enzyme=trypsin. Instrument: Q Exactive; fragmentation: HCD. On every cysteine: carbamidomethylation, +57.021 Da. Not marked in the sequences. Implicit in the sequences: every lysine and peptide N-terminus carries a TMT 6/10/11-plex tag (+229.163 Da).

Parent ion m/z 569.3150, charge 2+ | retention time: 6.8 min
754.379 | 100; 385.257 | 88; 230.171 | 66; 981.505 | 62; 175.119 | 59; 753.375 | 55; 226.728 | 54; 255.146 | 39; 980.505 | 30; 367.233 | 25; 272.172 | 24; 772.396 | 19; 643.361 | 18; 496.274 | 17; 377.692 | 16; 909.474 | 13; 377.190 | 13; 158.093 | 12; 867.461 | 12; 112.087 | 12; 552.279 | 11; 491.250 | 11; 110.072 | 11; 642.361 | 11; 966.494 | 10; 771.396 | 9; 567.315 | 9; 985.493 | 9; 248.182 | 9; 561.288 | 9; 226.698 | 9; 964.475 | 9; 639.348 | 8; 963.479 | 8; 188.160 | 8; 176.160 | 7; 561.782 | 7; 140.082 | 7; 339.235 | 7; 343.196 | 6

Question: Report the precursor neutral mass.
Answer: (m/z − 1.00728) × 2 = 1136.615 Da.

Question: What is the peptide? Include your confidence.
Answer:
- HEAADLPR: probable

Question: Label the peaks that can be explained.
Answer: 110.072 imm(H), 112.087 imm(R-NH3), 158.093 y1-NH3+, 175.119 y1+, 230.171 cleaved tag, 255.146 y2-NH3+, 272.172 y2+, 339.235 a1+, 367.233 b1+, 377.190 b5++, 377.692 y7-NH3++, 385.257 y3+, 496.274 b2+, 567.315 b3+, 642.361 y6+, 753.375 b5+, 754.379 y7-NH3+, 771.396 y7+

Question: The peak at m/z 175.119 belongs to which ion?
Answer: Assignment for m/z 175.119: y1+, i.e. the last residue (R), charge 1+.

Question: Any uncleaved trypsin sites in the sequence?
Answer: Missed sites: 0.

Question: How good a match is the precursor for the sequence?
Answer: Calculated m/z: 569.3143; error: +1.2 ppm.